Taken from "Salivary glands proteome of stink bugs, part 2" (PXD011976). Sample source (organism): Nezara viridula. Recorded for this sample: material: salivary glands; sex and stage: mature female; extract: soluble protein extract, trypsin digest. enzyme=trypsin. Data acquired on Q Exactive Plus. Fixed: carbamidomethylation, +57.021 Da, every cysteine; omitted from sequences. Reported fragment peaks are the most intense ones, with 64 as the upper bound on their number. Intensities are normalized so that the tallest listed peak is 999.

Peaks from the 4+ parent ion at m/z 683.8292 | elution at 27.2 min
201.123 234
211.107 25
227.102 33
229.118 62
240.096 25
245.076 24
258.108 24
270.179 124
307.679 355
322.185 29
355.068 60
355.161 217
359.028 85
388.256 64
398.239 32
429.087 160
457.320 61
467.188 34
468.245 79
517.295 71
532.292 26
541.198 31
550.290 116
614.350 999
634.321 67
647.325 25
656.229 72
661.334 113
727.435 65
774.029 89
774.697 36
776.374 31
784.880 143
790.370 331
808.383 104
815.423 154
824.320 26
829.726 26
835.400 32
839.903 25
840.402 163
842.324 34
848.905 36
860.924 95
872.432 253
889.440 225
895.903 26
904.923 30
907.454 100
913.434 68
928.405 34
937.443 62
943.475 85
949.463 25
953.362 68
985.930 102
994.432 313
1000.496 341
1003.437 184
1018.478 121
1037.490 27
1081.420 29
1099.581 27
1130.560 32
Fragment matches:
- a2, 201.12
- b2-H2O, 211.11
- internal PE, 227.10
- b2, 229.12
- internal EQ-H2O, 240.10
- internal EQ, 258.11
- y5²⁺, 307.68
- internal LAH, 322.19
- internal PEQ, 355.16
- y3, 388.26
- internal AHEE, 467.19
- internal IPEQ, 468.25
- y4, 517.30
- b5-H2O, 532.29
- y5, 614.35
- y11²⁺, 634.32
- b6-H2O, 661.33
- y6, 727.44
- y20³⁺, 774.03
- y14-NH3²⁺, 776.37
- y14²⁺, 784.88
- b7-H2O, 790.37
- b7, 808.38
- y22³⁺, 835.40
- y15-H2O²⁺, 839.90
- y15-NH3²⁺, 840.40
- y15²⁺, 848.91
- b8-H2O, 889.44
- y16-NH3²⁺, 904.92
- b8, 907.45
- y16²⁺, 913.43
- b18-H2O²⁺, 994.43
- b18²⁺, 1003.44
- b9-H2O, 1018.48
- y10, 1130.56
Best candidate: EVLAHEEVEQSVDHSNSDIPEQIK, 0.99
Modified residues: none | Theoretical neutral mass: 2731.2937 Da | Share of listed intensity explained: 67% | Bond coverage: 12 of 23 | Protein match: Ataxin-2 C-terminal domain-containing protein (NEZAVI_LOCUS13744, A0A9P0HPR8)